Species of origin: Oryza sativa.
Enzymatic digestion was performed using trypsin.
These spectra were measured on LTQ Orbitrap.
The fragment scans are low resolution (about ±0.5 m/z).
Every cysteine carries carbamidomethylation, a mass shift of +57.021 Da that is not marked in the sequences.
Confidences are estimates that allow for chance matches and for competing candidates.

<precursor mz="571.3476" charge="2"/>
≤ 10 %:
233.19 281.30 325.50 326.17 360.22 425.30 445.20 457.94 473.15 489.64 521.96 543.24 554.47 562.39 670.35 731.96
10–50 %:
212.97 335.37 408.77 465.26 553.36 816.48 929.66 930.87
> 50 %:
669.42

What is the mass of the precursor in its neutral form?
With 1.00728 as the proton mass, (m/z − 1.00728) × 2 = 1140.681 Da.

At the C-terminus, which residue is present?
Arginine, R.

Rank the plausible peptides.
VILFPFLHR
Match probability: 0.99

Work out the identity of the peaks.
y3 (425.30), y5 (669.42), y5 2+ (335.37), y6 (816.48), y6 2+ (408.77), y7 (929.66), y7 2+ (465.26), y8 2+ (521.96), b2 (212.97), b3 (326.17), b4 (473.15), prec-H2O 2+ (562.39), y5 iso1 (670.35)

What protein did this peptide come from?
Uncharacterized protein (OsJ_21998, A3BDM4), residues 187 to 195; it is shared, with other genes numbering 4.

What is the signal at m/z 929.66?
Peak m/z 929.66 -> y7: the last 7 residues (LFPFLHR), charge 1+.

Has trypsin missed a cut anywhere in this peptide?
Zero missed sites.

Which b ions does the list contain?
b2, b3 and b4.